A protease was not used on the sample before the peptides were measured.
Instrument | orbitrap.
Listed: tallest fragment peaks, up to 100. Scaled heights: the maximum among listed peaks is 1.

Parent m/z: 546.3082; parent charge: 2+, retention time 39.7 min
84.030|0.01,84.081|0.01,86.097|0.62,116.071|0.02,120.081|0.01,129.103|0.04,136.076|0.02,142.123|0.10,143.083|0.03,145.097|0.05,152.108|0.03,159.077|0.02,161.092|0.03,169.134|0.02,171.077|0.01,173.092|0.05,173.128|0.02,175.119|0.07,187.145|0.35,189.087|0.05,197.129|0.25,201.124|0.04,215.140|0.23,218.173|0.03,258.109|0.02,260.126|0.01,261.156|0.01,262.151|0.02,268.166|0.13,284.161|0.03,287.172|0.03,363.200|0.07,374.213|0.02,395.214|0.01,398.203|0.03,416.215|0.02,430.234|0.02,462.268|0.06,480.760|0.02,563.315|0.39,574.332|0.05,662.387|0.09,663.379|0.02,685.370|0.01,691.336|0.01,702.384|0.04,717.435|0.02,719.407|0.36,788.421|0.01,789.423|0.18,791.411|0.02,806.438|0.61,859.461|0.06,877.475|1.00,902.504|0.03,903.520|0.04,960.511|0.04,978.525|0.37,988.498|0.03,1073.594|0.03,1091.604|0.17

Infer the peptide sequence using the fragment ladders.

Precursor: m/z 546.3082; charge: 2+; neutral mass: 1090.602 Da.

y series from the C-terminal end, starting value H2O + H+ (19.018):
y1 175.119: +156.101 = R
y2 262.151: +87.032 = S
y3 363.200: +101.049 = T
y4 462.268: +99.068 = V
y5 563.315: +101.047 = T
y6 662.387: +99.072 = V
y7 719.407: +57.020 = G
y8 806.438: +87.031 = S
y9 877.475: +71.037 = A
y10 978.525: +101.050 = T
From the end of the y ladder to the whole peptide (MH+): 113.08 = L/I

b series (read from the N-terminus; start 1.007, a proton):
b2 215.140: +214.133 = a gap that could be L/I + T
b? 430.234: +215.094 = a gap that could be N + T, or Q + S

Peptide: ITASGVTVTSR | calculated mass: 1090.598 Da. Caveat: nothing in these steps tells L from I.

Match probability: 0.99
Peaks accounted for: 86.097 Imm-L/I | 145.097 int TA-CO | 159.077 int AS | 173.092 int TA | 173.128 int VT-CO | 175.119 y1 | 187.145 a2 | 197.129 b2-H2O | 201.124 int VT | 215.140 b2 | 260.126 int TAS | 262.151 y2 | 268.166 b3-H2O | 363.200 y3 | 395.214 y8-NH3^2 | 430.234 b5 | 462.268 y4 | 480.760 y10-H2O^2 | 563.315 y5 | 662.387 y6 | 702.384 y7-NH3 | 719.407 y7 | 788.421 y8-H2O | 806.438 y8 | 859.461 y9-H2O | 877.475 y9 | 960.511 y10-H2O | 978.525 y10 | 1091.604 precursor
Likely co-fragmented peptide: STISQSLAQR, 2+, precursor 545.80. Ions: 189.087 b2 | 374.213 y3 | 574.332 y5 | 789.423 y7 | 902.504 y8